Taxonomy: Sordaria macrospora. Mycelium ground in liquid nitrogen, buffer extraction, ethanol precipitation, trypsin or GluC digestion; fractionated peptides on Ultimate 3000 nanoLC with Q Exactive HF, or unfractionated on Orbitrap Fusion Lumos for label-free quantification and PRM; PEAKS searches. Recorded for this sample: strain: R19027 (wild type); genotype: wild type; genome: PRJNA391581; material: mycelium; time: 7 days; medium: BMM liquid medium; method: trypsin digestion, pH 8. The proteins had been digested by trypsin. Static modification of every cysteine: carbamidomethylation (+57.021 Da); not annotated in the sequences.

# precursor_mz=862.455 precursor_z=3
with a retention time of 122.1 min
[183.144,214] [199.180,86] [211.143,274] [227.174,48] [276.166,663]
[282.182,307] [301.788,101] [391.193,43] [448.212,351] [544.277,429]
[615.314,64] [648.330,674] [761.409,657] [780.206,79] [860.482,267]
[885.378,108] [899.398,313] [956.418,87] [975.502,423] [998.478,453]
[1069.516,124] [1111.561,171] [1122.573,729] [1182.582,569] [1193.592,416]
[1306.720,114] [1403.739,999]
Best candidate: ILN[Deamidated]GAENADVLAPLAFDVLSLGDTR (75%) or ILNGAEN[Deamidated]ADVLAPLAFDVLSLGDTR (15%)
Protein match: Midasin (SMACR_08888, A0A8S9A4Y4)
Position in protein: 2347-2371
Protein's organism: Sordaria macrospora
Neutral mass: 2584.343 Da
Peak assignments, taking the likeliest candidate:
199.180,a2
211.143,internal PL
227.174,b2
276.166,y2
282.182,internal LAP
391.193,y3
448.212,y4
544.277,y5-17
648.330,y6
761.409,y7
860.482,y8
899.398,b9
975.502,y9
998.478,b10
1111.561,b11
1122.573,y10
1182.582,b12
1403.739,y13